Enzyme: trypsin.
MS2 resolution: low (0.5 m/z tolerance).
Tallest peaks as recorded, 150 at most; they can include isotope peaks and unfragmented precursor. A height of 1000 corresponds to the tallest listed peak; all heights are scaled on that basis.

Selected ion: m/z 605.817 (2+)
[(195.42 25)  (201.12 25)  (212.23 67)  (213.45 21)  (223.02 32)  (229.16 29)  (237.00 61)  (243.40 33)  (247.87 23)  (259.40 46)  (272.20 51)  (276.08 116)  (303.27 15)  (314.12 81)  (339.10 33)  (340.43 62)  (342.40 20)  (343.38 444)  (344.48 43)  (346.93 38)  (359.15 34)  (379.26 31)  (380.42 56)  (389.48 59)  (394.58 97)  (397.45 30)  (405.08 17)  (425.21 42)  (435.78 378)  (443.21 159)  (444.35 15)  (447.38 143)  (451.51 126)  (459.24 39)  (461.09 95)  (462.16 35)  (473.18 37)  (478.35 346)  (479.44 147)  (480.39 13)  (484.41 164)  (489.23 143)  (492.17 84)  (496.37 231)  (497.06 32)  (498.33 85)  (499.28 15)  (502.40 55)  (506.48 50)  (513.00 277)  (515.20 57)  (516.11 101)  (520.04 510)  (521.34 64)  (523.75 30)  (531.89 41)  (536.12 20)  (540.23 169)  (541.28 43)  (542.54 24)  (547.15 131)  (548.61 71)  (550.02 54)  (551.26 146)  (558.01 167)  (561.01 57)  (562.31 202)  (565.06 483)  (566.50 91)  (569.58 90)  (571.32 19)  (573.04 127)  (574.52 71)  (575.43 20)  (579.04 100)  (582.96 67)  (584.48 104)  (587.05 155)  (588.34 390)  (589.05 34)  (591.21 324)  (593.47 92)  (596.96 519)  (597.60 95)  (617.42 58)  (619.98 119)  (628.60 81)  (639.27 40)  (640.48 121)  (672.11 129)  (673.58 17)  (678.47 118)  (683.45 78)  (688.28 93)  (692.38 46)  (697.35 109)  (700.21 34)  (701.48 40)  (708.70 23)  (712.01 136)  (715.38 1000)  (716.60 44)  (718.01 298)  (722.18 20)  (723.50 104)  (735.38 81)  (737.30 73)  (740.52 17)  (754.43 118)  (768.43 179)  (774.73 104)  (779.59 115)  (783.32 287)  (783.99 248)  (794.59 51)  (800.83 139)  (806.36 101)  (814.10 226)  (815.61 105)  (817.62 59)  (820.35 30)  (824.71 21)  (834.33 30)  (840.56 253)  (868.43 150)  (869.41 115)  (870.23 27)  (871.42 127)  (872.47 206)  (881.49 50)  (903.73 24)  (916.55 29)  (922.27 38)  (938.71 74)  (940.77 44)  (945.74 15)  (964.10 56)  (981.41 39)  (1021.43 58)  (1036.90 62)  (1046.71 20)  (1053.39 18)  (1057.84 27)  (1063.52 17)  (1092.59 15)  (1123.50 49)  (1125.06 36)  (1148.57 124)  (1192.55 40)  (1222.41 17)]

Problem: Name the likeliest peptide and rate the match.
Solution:
#1 GPGQGVSLGDAPR [very strong]

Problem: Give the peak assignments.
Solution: 272.20 y2, 343.38 y3, 515.20 y5, 715.38 y7, 871.42 y9, 212.23 b3, 496.37 b6, 868.43 b10, 498.33 y5-NH3, 697.35 y7-H2O, 520.04 y11-H2O(2+), 379.26 b5-H2O, 478.35 b6-H2O, 678.47 b8-H2O, 735.38 b9-H2O, 596.96 parent-H2O(2+), 479.44 b6-H2O isotope, 499.28 y5-NH3 isotope

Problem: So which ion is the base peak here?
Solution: m/z 715.38 is identified as y7, representing the last 7 residues (SLGDAPR), charge 1+.

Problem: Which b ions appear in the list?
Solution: b3, b6 and b10.

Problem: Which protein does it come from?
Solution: Beta-hexosaminidase (M408DRAFT_99123, A0A0C2WUS2), residues 74 to 86.

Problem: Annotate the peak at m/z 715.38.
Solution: m/z 715.38 is identified as y7, representing the last 7 residues (SLGDAPR), charge 1+.